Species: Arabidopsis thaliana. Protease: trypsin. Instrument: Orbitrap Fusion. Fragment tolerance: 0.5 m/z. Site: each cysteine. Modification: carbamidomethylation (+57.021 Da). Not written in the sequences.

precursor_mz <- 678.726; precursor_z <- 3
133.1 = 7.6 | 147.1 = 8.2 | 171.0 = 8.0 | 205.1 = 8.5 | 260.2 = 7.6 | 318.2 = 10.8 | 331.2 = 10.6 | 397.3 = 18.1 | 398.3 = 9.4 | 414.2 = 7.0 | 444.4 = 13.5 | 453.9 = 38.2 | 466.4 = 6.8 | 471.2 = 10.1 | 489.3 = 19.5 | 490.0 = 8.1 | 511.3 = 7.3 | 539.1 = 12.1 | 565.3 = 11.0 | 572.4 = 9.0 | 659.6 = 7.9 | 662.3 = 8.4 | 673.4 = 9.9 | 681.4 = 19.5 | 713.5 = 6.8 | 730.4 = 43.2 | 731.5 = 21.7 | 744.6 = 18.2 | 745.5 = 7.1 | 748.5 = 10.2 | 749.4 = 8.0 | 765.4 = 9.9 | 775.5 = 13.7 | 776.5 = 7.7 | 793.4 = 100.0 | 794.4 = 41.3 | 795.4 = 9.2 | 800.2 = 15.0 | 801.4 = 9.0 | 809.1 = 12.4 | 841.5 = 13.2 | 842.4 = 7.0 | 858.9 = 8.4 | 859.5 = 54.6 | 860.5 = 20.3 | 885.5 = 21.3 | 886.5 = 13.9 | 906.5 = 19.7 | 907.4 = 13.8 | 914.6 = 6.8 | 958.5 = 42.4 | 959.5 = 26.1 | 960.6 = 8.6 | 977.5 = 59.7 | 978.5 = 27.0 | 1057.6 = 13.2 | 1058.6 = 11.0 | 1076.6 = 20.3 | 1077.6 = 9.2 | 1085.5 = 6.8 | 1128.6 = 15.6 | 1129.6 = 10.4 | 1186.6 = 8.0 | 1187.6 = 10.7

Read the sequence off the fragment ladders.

Precursor: m/z 678.726; charge: 3+; neutral mass: 2033.156 Da.

In the y series, reading runs from the C-terminus and begins at water plus a proton (19.018):
y1 147.1: +128.1 = K/Q
y2 260.2: +113.1 = L/I
y3 331.2: +71.0 = A
y4 444.4: +113.2 = L/I
y5 572.4: +128.0 = K/Q
y6 673.4: +101.0 = T
y7 730.4: +57.0 = G
y8 859.5: +129.1 = E
y9 958.5: +99.0 = V
y10 1057.6: +99.1 = V
y11 1128.6: +71.0 = A
MH+ minus the last y ion: 905.6 = a gap, not read here

The b-ion series, read from the N-terminus, with a start of 1.007 (one proton):
b? 466.4: +465.4 = a gap, not read here
b? 565.3: +98.9 = V
b? 793.4: +228.1 = tentatively D + L/I, or E + V, or M + P, or N + N, order unknown
b? 906.5: +113.1 = L/I
b? 977.5: +71.0 = A
b? 1076.6: +99.1 = V

Partial sequence: [gap 465.4]V[gap 228.1]LAVVEGT(K/Q)LAL(K/Q). Read L as L or I.

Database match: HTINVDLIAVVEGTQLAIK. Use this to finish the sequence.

HTIN accounts for the 465.4 gap (calc. 465.234).
DL accounts for the 228.1 gap (calc. 228.111).
Whole peptide: calculated 2033.152 Da, measured 2033.156.

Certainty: firm, 99%
Identified fragments: 147.1: y1 | 260.2: y2 | 331.2: y3 | 397.3: b7^2+ | 444.4: y4 | 453.9: b8^2+ | 466.4: b4 | 489.3: b9^2+ | 539.1: b10^2+ | 565.3: b5 | 572.4: y5 | 662.3: b6-H2O | 673.4: y6 | 681.4: b13^2+ | 713.5: y7-NH3 | 730.4: y7 | 731.5: y7 isotope | 765.4: a7 | 775.5: b7-H2O | 776.5: b7-H2O isotope | 793.4: b7 | 794.4: b7 isotope | 859.5: y8 | 860.5: y8 isotope | 906.5: b8 | 907.4: b8 isotope | 958.5: y9 | 977.5: b9 | 978.5: b9 isotope | 1057.6: y10 | 1076.6: b10 | 1077.6: b10 isotope | 1128.6: y11 | 1129.6: y11 isotope